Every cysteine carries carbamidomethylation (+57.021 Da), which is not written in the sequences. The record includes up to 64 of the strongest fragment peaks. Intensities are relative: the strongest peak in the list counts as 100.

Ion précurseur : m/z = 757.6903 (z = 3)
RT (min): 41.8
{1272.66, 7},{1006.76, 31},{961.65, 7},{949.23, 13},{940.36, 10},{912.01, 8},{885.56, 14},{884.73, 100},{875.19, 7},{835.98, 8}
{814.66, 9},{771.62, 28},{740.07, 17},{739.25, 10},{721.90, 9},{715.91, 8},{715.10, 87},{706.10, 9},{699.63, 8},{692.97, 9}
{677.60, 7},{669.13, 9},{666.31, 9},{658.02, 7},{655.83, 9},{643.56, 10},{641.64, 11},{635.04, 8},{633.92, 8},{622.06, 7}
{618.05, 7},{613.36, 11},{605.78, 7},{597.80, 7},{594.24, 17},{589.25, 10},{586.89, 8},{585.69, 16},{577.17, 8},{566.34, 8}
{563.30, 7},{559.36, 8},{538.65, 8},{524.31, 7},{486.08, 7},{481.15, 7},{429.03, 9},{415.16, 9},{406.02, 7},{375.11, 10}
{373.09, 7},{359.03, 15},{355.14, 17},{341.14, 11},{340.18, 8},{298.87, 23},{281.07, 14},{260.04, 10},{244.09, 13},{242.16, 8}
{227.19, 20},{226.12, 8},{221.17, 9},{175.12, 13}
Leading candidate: MQDEPELPGSPEATETRVER
P(correct): 0.99
Close rivals: none
PTMs: none; Elemental formula: C93H151N27O37S; Error: +0.3 ppm; Backbone bonds with an ion: 11 of 19; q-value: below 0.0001; From protein: Junctional sarcoplasmic reticulum protein 1 (Jsrp1, Q3MI48); Protein's organism: Mus musculus; Precursor neutral mass: 2270.049 Da
Assigned peaks:
{1272.66, 7} "unknown",{1006.76, 31} "y18²⁺",{961.65, 7} "y8",{949.23, 13} "y17²⁺",{940.36, 10} "b8",{912.01, 8} "unknown",{885.56, 14} "unknown",{884.73, 100} "y16²⁺",{875.19, 7} "unknown",{835.98, 8} "y15²⁺"
{814.66, 9} "unknown",{771.62, 28} "y14²⁺",{740.07, 17} "unknown",{739.25, 10} "unknown",{721.90, 9} "unknown",{715.91, 8} "unknown",{715.10, 87} "y13²⁺",{706.10, 9} "unknown",{699.63, 8} "unknown",{692.97, 9} "unknown"
{677.60, 7} "unknown",{669.13, 9} "unknown",{666.31, 9} "y12²⁺",{658.02, 7} "unknown",{655.83, 9} "b12²⁺",{643.56, 10} "unknown",{641.64, 11} "unknown",{635.04, 8} "unknown",{633.92, 8} "unknown",{622.06, 7} "unknown"
{618.05, 7} "unknown",{613.36, 11} "unknown",{605.78, 7} "unknown",{597.80, 7} "unknown",{594.24, 17} "y10²⁺",{589.25, 10} "unknown",{586.89, 8} "unknown",{585.69, 16} "unknown",{577.17, 8} "unknown",{566.34, 8} "unknown"
{563.30, 7} "unknown",{559.36, 8} "y4",{538.65, 8} "unknown",{524.31, 7} "unknown",{486.08, 7} "b4-H2O",{481.15, 7} "y8²⁺",{429.03, 9} "unknown",{415.16, 9} "unknown",{406.02, 7} "unknown",{375.11, 10} "b3"
{373.09, 7} "unknown",{359.03, 15} "unknown",{355.14, 17} "unknown",{341.14, 11} "unknown",{340.18, 8} "unknown",{298.87, 23} "unknown",{281.07, 14} "unknown",{260.04, 10} "b2",{244.09, 13} "unknown",{242.16, 8} "b2-H2O"
{227.19, 20} "unknown",{226.12, 8} "unknown",{221.17, 9} "unknown",{175.12, 13} "y1"

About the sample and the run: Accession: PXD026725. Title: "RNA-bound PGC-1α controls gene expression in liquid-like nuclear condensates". Species: Mus musculus. Enzymatic digestion was performed using trypsin. Expect fragment mass errors of up to 0.5 m/z.